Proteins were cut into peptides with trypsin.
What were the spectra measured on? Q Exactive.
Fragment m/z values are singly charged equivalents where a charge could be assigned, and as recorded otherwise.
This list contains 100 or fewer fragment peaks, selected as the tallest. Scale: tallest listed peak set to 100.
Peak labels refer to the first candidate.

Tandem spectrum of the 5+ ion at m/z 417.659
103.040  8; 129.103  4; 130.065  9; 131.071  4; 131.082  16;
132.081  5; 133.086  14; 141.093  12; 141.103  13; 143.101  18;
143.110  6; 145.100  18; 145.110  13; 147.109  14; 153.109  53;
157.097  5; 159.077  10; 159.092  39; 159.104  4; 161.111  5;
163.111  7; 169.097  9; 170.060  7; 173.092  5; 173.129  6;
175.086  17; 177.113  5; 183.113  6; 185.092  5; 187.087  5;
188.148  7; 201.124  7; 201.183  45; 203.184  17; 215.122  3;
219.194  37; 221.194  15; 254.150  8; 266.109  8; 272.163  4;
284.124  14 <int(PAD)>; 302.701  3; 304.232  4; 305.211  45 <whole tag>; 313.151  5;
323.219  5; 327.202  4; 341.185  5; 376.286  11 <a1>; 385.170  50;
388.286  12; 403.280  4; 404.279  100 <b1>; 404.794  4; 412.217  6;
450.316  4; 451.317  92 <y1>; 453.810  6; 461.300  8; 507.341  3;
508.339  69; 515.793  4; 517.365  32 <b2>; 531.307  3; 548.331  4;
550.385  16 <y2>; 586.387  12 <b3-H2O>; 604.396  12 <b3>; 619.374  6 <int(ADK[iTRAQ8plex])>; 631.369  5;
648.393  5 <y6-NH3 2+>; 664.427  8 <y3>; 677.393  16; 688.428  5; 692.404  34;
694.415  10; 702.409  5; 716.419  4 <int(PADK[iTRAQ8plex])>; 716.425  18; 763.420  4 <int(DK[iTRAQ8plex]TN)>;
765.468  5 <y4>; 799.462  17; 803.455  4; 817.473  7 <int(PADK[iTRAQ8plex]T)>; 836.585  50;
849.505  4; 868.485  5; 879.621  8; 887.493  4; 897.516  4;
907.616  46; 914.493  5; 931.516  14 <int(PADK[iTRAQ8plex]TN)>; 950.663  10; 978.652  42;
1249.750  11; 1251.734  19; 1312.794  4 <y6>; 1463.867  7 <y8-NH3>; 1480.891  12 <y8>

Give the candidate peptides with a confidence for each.
[iTRAQ8plex]-VLSPADK[iTRAQ8plex]TNVK[iTRAQ8plex]
Confidence in the match: 99%

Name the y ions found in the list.
y1, y2, y3, y4, y6 and y8.

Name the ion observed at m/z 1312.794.
It is y6 at m/z 1312.794: the last 6 residues (DKTNVK), charge 1+.